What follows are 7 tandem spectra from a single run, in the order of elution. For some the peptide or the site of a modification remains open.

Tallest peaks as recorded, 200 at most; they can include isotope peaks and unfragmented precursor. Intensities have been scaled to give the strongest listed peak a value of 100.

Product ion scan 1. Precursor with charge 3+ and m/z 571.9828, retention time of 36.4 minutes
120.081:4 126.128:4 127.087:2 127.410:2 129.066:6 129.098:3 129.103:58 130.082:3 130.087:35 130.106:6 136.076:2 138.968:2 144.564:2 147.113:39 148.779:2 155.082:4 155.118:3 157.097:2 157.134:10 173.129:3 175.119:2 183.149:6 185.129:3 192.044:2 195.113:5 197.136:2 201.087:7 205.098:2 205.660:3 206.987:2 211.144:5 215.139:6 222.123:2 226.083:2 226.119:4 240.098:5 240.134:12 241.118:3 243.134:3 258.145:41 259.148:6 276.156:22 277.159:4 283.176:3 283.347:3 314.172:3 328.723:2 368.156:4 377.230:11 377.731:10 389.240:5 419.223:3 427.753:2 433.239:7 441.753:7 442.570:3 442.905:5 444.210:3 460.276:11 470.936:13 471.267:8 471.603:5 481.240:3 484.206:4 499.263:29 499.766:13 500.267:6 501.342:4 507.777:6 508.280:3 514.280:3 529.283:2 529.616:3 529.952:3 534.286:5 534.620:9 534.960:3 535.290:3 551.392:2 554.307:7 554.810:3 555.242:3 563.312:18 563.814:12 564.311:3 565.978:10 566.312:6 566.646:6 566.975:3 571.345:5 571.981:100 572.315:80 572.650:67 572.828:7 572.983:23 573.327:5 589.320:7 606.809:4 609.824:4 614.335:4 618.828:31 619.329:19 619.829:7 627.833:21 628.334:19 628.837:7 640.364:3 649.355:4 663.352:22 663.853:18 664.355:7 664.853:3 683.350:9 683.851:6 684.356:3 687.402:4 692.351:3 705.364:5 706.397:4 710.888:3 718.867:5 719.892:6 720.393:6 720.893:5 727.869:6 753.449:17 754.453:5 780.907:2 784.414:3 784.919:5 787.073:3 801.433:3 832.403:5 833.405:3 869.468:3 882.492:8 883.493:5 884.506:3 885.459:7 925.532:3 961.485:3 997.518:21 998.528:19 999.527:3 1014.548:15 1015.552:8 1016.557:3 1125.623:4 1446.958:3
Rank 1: not identified

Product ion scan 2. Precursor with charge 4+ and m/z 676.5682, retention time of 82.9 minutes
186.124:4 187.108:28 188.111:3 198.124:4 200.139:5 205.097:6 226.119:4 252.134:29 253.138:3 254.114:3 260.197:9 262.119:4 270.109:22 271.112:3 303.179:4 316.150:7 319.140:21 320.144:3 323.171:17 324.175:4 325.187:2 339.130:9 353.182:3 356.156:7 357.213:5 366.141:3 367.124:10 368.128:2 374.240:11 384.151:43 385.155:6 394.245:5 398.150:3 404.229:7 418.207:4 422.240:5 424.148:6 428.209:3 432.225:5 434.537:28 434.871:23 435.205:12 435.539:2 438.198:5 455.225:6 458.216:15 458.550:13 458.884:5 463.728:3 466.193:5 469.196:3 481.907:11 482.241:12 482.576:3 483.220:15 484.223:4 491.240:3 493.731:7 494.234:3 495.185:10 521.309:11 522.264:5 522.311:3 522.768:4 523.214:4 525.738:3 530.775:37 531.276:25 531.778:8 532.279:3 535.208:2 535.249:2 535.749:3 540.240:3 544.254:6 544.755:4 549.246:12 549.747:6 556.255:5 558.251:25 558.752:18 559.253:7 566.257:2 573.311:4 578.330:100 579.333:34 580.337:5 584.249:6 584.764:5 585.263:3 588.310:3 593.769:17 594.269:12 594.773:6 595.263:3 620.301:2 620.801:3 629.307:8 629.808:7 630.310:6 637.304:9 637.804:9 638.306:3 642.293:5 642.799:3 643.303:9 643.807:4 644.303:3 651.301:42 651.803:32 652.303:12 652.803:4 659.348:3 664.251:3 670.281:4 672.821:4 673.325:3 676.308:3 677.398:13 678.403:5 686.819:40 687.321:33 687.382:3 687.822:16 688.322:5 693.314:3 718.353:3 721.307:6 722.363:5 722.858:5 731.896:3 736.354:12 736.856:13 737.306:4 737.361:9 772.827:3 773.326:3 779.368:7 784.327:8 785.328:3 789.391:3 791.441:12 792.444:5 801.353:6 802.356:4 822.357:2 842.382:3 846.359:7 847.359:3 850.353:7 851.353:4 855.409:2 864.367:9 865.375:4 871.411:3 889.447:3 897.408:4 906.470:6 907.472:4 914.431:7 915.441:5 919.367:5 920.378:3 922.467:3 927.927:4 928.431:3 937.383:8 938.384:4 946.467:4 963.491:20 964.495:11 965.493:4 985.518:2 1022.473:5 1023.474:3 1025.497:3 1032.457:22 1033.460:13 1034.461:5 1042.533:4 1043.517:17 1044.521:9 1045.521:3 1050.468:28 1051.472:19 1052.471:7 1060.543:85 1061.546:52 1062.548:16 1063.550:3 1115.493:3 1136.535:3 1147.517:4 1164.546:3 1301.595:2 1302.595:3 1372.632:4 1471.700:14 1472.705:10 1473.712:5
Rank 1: unidentified

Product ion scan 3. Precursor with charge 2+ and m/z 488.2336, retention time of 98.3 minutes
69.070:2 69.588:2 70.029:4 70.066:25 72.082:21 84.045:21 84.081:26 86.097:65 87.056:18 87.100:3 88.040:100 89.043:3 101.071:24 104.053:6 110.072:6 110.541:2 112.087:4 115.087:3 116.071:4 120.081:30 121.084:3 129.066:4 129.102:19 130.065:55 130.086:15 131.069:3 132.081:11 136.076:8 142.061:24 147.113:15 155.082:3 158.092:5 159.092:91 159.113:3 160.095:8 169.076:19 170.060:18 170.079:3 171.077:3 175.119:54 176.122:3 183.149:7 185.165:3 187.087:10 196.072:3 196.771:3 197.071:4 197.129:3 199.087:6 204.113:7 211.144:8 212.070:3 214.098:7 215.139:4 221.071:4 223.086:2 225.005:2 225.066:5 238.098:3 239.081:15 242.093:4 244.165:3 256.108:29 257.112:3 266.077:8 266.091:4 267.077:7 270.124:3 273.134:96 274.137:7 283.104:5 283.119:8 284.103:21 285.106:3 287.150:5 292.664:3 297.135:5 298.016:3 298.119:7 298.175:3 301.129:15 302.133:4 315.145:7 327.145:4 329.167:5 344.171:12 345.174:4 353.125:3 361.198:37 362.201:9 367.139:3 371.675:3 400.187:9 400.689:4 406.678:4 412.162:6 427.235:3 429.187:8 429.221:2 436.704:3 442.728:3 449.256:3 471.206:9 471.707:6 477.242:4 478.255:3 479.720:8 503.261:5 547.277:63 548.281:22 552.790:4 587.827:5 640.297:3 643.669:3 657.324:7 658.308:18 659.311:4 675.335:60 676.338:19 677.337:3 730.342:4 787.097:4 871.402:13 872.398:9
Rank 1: unknown

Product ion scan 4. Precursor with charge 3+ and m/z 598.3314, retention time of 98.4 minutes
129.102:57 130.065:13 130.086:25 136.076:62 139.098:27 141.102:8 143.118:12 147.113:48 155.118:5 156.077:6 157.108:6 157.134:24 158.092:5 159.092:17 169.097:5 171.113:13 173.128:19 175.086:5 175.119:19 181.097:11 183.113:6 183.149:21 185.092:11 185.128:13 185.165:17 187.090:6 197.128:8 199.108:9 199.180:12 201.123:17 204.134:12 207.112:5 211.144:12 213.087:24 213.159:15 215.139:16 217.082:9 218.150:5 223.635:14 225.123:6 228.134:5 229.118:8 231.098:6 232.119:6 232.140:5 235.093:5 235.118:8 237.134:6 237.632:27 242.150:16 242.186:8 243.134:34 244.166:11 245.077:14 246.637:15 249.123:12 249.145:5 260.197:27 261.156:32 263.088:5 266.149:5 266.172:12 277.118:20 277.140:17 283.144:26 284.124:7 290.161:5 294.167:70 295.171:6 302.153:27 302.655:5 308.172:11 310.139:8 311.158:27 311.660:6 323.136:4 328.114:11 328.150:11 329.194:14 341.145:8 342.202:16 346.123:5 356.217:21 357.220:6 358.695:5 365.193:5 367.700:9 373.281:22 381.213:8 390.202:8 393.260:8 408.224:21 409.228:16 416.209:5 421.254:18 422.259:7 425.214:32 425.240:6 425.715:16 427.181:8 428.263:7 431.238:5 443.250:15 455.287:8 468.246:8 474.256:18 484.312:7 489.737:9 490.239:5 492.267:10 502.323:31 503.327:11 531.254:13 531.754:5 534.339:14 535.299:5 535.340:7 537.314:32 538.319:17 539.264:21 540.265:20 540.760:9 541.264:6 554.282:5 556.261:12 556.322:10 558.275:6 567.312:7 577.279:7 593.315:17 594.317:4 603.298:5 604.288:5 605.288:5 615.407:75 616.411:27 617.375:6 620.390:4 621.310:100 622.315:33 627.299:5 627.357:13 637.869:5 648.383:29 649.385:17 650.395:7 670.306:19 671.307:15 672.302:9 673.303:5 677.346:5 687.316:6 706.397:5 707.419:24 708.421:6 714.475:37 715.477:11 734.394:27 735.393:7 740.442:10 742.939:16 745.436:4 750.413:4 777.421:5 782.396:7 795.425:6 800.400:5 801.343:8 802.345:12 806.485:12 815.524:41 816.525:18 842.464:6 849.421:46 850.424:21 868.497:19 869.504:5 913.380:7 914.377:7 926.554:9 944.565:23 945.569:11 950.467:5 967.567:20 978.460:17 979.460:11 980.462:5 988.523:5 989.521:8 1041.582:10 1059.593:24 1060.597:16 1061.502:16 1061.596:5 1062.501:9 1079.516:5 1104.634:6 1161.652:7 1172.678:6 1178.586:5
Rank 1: unassigned

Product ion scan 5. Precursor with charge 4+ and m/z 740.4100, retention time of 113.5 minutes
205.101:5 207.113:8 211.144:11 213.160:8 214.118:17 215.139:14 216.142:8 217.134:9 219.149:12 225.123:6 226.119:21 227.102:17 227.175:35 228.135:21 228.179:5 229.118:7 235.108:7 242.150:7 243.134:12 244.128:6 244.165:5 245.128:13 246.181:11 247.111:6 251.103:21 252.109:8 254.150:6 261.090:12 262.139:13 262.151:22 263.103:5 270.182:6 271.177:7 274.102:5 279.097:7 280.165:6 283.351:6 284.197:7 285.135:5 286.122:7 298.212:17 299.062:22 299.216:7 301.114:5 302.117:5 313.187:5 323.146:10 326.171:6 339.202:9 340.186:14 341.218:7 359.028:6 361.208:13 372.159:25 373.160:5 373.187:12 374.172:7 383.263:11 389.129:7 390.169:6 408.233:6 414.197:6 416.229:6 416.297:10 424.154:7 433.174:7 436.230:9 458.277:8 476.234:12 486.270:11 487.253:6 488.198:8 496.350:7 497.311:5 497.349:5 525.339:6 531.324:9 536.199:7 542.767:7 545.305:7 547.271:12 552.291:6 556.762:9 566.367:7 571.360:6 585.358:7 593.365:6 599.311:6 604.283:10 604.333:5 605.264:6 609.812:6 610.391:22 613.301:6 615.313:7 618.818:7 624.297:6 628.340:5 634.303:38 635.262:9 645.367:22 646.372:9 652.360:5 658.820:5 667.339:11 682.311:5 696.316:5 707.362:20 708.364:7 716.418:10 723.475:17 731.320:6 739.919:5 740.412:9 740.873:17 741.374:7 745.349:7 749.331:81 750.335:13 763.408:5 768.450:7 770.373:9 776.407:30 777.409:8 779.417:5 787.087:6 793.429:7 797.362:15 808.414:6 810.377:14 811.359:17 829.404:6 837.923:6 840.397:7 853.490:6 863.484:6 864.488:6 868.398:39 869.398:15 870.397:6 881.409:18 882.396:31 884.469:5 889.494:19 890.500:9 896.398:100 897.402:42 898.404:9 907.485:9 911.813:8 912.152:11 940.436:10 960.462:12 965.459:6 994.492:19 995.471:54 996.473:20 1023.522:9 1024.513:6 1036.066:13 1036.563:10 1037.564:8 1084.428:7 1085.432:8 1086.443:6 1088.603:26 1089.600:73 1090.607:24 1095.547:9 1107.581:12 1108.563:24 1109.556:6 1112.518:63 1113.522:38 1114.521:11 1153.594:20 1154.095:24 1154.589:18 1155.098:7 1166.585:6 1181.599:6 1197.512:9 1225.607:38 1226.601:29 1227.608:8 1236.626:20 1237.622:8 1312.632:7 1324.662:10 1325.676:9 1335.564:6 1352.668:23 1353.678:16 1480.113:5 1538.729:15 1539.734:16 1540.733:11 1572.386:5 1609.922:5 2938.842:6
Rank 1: ILAVGAKPIIGHLHPEMYEIMNDIKR 90%
Elemental formula: C134H220N36O35S2
Identified fragments:
ion	m/z
b2	227.175
b2 isotope	228.179
b3	298.212
b3 isotope	299.216
y8^3+	340.186
y3	416.297
b6	525.339
y4	531.324
y5-NH3	628.340
y5	645.367
y5 isotope	646.372
y6	776.407
y6 isotope	777.409
y7	889.494
y7 isotope	890.500
y19^2+	1153.594
y19^2+ isotope	1154.095
y19^2+ 2nd isotope	1154.589
y19^2+ 3rd isotope	1155.098
y9	1181.599
y10	1312.632
y12	1538.729
y12 isotope	1539.734
y12 2nd isotope	1540.733

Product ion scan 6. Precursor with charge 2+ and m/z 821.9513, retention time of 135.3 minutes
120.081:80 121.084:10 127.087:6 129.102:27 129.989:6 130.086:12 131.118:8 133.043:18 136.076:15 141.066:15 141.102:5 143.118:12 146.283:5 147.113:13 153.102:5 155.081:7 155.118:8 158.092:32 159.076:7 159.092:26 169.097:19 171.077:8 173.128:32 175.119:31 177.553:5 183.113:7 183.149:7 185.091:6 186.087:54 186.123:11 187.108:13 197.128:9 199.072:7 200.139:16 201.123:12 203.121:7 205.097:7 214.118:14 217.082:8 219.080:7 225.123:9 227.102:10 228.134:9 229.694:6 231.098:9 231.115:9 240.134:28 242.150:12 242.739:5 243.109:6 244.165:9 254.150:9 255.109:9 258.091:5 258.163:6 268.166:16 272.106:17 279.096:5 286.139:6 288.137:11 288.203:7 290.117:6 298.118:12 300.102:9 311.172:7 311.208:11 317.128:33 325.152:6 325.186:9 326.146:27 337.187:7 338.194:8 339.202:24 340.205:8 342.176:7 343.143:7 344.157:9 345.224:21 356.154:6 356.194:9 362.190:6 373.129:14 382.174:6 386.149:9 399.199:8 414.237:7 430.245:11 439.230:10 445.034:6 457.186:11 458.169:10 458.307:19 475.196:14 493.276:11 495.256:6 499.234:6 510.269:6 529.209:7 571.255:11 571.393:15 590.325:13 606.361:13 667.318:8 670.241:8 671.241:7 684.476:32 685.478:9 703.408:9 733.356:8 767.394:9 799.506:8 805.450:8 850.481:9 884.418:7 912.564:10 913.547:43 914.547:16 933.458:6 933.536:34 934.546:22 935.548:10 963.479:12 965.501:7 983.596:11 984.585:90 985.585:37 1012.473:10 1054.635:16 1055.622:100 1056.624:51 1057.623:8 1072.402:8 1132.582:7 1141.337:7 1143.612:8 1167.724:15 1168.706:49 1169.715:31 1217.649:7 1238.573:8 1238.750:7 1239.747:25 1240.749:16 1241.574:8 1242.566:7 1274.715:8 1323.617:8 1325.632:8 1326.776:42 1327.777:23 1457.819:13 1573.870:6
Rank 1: no confident match

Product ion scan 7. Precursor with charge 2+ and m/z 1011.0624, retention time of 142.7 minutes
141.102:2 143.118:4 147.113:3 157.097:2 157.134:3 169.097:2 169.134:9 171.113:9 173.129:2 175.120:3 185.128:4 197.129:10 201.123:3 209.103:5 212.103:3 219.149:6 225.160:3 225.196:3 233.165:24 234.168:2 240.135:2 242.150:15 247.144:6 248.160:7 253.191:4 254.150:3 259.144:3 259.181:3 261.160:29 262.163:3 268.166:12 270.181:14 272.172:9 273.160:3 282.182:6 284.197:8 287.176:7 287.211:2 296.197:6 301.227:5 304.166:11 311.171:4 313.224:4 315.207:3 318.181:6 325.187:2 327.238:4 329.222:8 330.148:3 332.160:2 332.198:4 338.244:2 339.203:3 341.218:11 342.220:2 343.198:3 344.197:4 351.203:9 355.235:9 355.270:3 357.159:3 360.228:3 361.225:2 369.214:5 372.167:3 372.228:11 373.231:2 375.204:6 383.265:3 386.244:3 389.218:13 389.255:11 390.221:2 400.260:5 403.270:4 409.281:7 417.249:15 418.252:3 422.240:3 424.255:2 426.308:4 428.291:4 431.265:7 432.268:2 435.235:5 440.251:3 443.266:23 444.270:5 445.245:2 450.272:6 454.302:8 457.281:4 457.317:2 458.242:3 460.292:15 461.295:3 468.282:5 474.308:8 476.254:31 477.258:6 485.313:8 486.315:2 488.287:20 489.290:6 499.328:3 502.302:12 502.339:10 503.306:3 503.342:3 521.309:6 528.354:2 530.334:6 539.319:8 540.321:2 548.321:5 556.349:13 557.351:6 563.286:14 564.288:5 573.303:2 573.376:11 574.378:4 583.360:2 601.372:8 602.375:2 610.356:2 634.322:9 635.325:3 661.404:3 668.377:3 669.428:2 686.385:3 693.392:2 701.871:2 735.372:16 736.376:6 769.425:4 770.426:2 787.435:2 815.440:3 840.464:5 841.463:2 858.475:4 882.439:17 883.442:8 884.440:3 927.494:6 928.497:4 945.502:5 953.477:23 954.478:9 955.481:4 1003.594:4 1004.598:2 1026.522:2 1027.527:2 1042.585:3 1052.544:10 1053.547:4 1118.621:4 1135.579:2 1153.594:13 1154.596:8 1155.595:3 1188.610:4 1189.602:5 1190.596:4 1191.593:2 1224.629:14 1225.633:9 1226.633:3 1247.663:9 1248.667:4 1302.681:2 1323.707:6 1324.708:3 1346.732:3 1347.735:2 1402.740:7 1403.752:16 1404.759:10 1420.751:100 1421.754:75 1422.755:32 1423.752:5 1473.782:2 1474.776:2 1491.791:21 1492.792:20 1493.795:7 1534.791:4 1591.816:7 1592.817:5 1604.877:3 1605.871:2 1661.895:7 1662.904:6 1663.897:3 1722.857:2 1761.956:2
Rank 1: LFVGLAPVATVAFTASPMTK 99%
Elemental formula: C95H153N21O25S
Identified fragments:
ion	m/z
internal AP-CO	141.102
internal GL-CO	143.118
y1	147.113
internal VG	157.097
internal LA-CO	157.134
internal AP	169.097
internal PV-CO	169.134
internal GL	171.113
internal TV-CO	173.129
internal LA	185.128
internal PV	197.129
internal TV	201.123
internal FV-CO	219.149
a2	233.165
a2 isotope	234.168
internal GLA	242.150
internal FV	247.144
y2	248.160
b2	261.160
b2 isotope	262.163
internal APV	268.166
internal VGL	270.181
internal LAP	282.182
internal FVG	304.166
internal VAF	318.181
internal PMT	330.148
internal GLAP	339.203
internal VGLA	341.218
internal VGLA isotope	342.220
internal ATVA	343.198
b3	360.228
internal PVAT	369.214
a4	389.255
b4	417.249
b4 isotope	418.252
y4-H2O	458.242
internal PVATV	468.282
y4	476.254
y4 isotope	477.258
a5	502.339
a5 isotope	503.342
b5	530.334
internal PVATVA	539.319
internal PVATVA isotope	540.321
y5	563.286
y5 isotope	564.288
a6	573.376
a6 isotope	574.378
b6-H2O	583.360
b6	601.372
b6 isotope	602.375
y6	634.322
y6 isotope	635.325
y14-H2O^2+	701.871
y7	735.372
y7 isotope	736.376
y8	882.439
y8 isotope	883.442
y8 2nd isotope	884.440
y9	953.477
y9 isotope	954.478
y9 2nd isotope	955.481
y10	1052.544
y10 isotope	1053.547
y11-H2O	1135.579
y11	1153.594
y11 isotope	1154.596
y11 2nd isotope	1155.595
y12	1224.629
y12 isotope	1225.633
y12 2nd isotope	1226.633
y13	1323.707
y13 isotope	1324.708
y14-H2O	1402.740
y14	1420.751
y14 isotope	1421.754
y14 2nd isotope	1422.755
y14 3rd isotope	1423.752
y15-H2O	1473.782
y15-H2O isotope	1474.776
y15	1491.791
y15 isotope	1492.792
y15 2nd isotope	1493.795
y16	1604.877
y16 isotope	1605.871
y17	1661.895
y17 isotope	1662.904
y17 2nd isotope	1663.897

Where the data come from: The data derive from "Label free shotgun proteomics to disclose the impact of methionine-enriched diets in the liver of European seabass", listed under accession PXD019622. The sample was taken from Dicentrarchus labrax. Sample conditions: material: liver; time: 85 days of feeding. Digestion enzyme: trypsin. The instrument in this experiment was Q Exactive.